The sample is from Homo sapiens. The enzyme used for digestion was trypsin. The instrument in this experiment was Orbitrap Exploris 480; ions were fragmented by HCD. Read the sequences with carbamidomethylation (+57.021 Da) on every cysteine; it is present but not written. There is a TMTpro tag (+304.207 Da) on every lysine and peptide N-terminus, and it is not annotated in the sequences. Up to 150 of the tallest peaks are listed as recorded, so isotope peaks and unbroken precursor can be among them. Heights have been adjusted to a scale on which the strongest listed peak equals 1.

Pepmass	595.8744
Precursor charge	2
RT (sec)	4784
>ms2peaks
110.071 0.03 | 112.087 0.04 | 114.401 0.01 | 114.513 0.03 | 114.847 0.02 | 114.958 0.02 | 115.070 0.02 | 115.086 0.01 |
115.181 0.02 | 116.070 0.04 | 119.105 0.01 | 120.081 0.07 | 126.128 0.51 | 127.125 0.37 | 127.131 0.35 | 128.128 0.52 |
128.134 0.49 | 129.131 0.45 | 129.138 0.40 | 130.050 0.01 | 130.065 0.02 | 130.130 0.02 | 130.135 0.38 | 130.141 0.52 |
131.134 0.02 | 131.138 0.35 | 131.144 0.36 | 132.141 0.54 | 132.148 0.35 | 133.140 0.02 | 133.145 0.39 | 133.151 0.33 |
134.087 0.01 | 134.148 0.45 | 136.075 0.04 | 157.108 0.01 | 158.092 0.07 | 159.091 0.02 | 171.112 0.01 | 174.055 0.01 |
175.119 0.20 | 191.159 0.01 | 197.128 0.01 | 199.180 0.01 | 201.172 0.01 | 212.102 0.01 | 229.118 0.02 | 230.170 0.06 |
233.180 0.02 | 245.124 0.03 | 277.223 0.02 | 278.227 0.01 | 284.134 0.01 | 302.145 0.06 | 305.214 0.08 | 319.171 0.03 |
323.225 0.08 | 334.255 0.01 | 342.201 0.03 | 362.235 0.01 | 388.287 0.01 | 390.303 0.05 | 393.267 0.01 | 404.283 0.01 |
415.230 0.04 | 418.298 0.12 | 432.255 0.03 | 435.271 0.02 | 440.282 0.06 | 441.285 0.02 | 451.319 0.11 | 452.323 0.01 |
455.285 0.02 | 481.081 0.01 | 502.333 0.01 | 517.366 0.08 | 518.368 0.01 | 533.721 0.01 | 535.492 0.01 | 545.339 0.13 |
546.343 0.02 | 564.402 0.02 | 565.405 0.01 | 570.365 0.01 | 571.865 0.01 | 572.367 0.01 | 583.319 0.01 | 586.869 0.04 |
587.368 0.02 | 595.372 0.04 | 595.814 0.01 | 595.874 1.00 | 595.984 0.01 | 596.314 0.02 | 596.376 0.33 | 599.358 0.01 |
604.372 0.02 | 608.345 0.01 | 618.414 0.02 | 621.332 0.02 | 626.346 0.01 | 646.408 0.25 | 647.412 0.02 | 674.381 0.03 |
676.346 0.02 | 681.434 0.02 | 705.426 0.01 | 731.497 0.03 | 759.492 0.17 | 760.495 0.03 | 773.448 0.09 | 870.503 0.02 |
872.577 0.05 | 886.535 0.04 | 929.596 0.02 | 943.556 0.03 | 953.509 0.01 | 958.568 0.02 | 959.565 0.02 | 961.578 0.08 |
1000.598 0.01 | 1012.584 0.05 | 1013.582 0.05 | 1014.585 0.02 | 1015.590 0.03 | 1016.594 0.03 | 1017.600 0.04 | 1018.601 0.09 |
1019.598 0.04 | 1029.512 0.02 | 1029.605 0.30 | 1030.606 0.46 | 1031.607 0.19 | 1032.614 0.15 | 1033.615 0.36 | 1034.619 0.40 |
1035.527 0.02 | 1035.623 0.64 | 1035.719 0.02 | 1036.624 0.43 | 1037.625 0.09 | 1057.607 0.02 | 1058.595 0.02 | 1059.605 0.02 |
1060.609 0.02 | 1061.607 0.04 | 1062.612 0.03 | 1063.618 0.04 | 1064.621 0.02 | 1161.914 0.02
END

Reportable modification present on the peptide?
No modification to report.

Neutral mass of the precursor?
That works out to 1189.734 Da: (m/z − 1.00728) × 2.

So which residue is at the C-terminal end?
R = arginine.

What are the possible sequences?
LVEIIGSR - very high, 99%

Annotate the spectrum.
595.874 -> parent++; 132.141 -> reporter; 130.141 -> reporter; 128.128 -> reporter; 126.128 -> reporter; 128.134 -> reporter; 134.148 -> reporter; 129.131 -> reporter; 129.138 -> reporter; 133.145 -> reporter; 130.135 -> reporter; 127.125 -> reporter; 131.144 -> reporter; 132.148 -> reporter; 127.131 -> reporter; 131.138 -> reporter; 133.151 -> reporter; 596.376 -> parent++ isotope; 646.408 -> b3; 175.119 -> y1; 759.492 -> b4; 545.339 -> y5; 418.298 -> b1; 773.448 -> y7; 305.214 -> whole tag; 517.366 -> b2; 158.092 -> y1-NH3; 302.145 -> y3-NH3; 390.303 -> a1; 872.577 -> b5; 112.087 -> imm R-NH3; 586.869 -> parent-H2O++; 415.230 -> y4-NH3; 432.255 -> y4; 245.124 -> y2-NH3; 319.171 -> y3; 731.497 -> a4; 674.381 -> y6; 760.495 -> b4 isotope; 342.201 -> int. VEI; 929.596 -> b6; 546.343 -> y5 isotope; 647.412 -> b3 isotope; 618.414 -> a3; 131.134 -> reporter; 130.130 -> reporter; 133.140 -> reporter; 455.285 -> int. VEII; 587.368 -> parent-H2O++ isotope; 518.368 -> b2 isotope; 157.108 -> y1-H2O

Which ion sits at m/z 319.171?
You are looking at y3 at m/z 319.171, which corresponds to the last 3 residues (GSR), charge 1+.

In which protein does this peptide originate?
Ethylmalonyl-CoA decarboxylase (ECHDC1, Q9NTX5), residues 199 to 206.

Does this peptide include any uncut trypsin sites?
No site was missed.